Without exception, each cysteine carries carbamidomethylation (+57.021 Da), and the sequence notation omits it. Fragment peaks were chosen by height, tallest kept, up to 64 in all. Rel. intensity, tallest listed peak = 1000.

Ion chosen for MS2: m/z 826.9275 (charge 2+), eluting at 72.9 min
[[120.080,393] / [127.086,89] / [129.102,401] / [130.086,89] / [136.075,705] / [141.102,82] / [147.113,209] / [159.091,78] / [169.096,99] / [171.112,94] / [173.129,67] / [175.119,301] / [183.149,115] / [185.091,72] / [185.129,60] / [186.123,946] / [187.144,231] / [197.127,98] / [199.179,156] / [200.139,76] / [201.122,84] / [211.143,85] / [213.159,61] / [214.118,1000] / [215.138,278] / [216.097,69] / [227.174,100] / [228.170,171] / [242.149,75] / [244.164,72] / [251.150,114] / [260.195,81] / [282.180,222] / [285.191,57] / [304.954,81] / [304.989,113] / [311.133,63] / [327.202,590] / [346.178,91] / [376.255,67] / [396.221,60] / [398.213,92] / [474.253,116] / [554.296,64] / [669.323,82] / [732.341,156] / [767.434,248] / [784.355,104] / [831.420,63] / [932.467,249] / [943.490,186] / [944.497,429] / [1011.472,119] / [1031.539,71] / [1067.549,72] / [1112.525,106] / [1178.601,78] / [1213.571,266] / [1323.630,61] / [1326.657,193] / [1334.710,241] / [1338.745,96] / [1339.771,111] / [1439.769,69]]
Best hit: NVILTTGGIDDMYLK
Est. probability: 99%
Could also be: n/a
Mods: none
Calculated mass: 1651.8491 Da
Mass error: -5.2 ppm
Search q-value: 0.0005
Specificity: one end was not made by the enzyme
Ions assigned:
- y1, 147.113
- y2, 260.195
- y4, 554.296
- y5, 669.323
- y6, 784.355
- y9, 1011.472
- y10, 1112.525
- y11, 1213.571
- y12, 1326.657
- b2, 214.118
- b3, 327.202
- y1-H2O, 129.102
- y1-NH3, 130.086
- a2, 186.123
- GI internal, 171.112
- LT-CO internal, 187.144
- LT-H2O internal, 197.127
- IL-CO internal, 199.179
- VI internal, 213.159
- LT internal, 215.138
- TGG internal, 216.097
- IL internal, 227.174
- immonium Y, 136.075

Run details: Species sampled: Mus musculus. Experimental condition: material: male germ cells; fraction: fraction 5. Proteins were digested with trypsin. The peptide ions were fragmented by HCD; the mass spectrometer was Q Exactive HF.